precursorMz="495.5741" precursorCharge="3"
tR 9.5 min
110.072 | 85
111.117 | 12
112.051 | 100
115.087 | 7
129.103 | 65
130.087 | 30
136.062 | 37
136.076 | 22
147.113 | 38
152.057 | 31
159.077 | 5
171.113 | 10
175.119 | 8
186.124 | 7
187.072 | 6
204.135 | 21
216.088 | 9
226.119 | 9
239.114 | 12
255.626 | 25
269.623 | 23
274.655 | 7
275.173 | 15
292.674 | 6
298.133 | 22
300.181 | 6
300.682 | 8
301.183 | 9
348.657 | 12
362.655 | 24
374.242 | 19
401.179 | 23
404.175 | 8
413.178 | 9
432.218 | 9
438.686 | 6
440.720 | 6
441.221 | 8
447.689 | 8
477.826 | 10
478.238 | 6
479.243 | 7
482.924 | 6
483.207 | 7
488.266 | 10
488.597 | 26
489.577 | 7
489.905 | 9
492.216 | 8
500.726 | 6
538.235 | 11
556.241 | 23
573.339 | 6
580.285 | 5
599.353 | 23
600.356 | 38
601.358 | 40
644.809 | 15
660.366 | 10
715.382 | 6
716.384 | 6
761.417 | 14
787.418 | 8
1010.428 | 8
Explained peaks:
ion	m/z
y1+ +K	147.113
y2+ +G	204.135
y3+ +A	275.173
y4+ +V	374.242
y6+ +AQ	573.339
y7+ +S	660.366
y8+ +T	761.417
b3+ +(+27.99)-RTD	401.179
b4+ +H	538.235
b4++	269.623
b5++ +G	298.133
b6++ +E	362.655
b7++ +T	413.178
b9++ +SA	492.216
b10++ +Q	556.241
y1-H2O+	129.103
y1-NH3+	130.087
y2-H2O+	186.124
b7-H2O++	404.175
b8-H2O++	447.689
b9-H2O++	483.207
parent-H2O+++	489.577
parent-NH3+++	489.905
H immonium	110.072
Best match: (+27.99)-RTDHGETSAQVAGK (moderate, 75%); alternatively RT(+27.99)DHGETSAQVAGK (very low, 5%)

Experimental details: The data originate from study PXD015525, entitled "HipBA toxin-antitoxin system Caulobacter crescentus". Sampled organism(s): Caulobacter vibrioides NA1000. Recorded for this sample: strain: NA1000; material: cells; genotype: wild type; time: exponential phase; medium: PYE; extract: SCX fraction, IMAC phosphopeptide enrichment. Digestion protease: trypsin. Spectra from Q Exactive, fragmentation method HCD.